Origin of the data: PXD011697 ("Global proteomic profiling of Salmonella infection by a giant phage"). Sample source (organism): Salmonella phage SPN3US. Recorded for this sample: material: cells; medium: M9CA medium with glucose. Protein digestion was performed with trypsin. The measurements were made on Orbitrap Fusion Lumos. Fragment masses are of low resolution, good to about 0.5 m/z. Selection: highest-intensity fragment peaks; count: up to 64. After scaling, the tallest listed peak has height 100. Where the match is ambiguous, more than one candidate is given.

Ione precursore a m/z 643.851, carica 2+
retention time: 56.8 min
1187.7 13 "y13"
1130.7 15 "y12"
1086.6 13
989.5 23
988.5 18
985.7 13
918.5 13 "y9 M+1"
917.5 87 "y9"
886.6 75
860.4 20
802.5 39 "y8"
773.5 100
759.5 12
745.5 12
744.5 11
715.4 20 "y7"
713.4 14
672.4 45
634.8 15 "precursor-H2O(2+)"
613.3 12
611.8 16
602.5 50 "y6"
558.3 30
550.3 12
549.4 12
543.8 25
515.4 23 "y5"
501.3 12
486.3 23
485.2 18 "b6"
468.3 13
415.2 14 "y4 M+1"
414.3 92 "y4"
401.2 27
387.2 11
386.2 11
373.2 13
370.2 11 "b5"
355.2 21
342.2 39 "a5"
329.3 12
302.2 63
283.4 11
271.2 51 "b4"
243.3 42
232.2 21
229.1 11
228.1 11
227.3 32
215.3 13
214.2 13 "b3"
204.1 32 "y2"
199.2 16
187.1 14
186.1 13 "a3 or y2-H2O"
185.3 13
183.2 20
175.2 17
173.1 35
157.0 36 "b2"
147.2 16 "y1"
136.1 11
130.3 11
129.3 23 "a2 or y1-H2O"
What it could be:
- VGGGVDSLSTPIGK, 99%
Elemental formula: C55H95N15O20
Theoretical neutral mass: 1285.6878 Da
Backbone bonds with an ion: 12 of 13
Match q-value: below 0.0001
Neutral mass: 1285.687 Da
Residues the ladder does not order: P11-I12